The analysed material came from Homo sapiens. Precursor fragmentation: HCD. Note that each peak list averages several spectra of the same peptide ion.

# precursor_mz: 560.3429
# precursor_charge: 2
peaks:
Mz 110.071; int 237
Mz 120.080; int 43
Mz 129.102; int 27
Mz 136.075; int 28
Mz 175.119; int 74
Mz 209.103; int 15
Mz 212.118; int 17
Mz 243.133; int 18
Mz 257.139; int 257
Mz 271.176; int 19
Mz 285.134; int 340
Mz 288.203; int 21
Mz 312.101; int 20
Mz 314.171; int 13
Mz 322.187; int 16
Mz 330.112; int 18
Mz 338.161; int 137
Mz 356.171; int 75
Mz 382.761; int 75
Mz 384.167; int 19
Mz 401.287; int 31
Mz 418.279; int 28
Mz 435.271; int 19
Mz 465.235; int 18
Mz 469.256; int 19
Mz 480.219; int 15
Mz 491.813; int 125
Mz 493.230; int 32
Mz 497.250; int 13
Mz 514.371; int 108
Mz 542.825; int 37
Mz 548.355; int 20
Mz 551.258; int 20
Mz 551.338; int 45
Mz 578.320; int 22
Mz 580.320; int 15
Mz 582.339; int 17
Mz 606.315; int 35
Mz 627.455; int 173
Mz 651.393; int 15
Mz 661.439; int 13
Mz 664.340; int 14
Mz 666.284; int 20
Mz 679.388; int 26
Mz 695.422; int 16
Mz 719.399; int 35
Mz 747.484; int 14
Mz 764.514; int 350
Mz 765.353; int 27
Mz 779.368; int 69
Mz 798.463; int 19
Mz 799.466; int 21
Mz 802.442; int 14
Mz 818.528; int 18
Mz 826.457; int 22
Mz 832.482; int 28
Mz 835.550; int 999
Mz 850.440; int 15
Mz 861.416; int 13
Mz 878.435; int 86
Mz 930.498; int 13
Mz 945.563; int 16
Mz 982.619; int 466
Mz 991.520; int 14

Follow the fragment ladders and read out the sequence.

At charge 2+, a precursor m/z of 560.3429 gives a neutral mass of 1118.671 Da.

For the y series, read from the C-terminus and start from water plus a proton (19.018):
y1 175.119: +156.101 = R
y2 288.203: +113.084 = L/I
y3 401.287: +113.084 = L/I
y4 514.371: +113.084 = L/I
y5 627.455: +113.084 = L/I
y6 764.514: +137.059 = H
y7 835.550: +71.036 = A
y8 982.619: +147.069 = F
Delta (MH+ - last y): 137.06 = H

b series, reading in from the N-terminus, initial value a proton (1.007):
b2 285.134: +284.127 = a gap that may be F + H (this step gives no order)
b3 356.171: +71.037 = A
b4 493.230: +137.059 = H
b5 606.315: +113.085 = L/I
b6 719.399: +113.084 = L/I
b7 832.482: +113.083 = L/I
b8 945.563: +113.081 = L/I
Gap from the last b ion to MH+ - H2O: 156.10 = R

The peptide comes out as HFAHLLILR, calculated mass 1118.671 Da. The mass differences alone cannot distinguish L from I.

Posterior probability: 0.99
Fragment assignments:
imm H: 110.071
imm F: 120.080
y1: 175.119
int AH: 209.103
a2: 257.139
y2-NH3: 271.176
b2: 285.134
y2: 288.203
int AHL: 322.187
b3-H2O: 338.161
b3: 356.171
y6²⁺: 382.761
y3: 401.287
y7²⁺: 418.279
int AHLL: 435.271
a4: 465.235
int FAHL: 469.256
y8²⁺: 491.813
b4: 493.230
y4: 514.371
parent-H2O²⁺: 551.338
a5: 578.320
b5: 606.315
y5: 627.455
b6: 719.399
y6-NH3: 747.484
y6: 764.514
y7-NH3: 818.528
b7: 832.482
y7: 835.550
b8: 945.563
y8: 982.619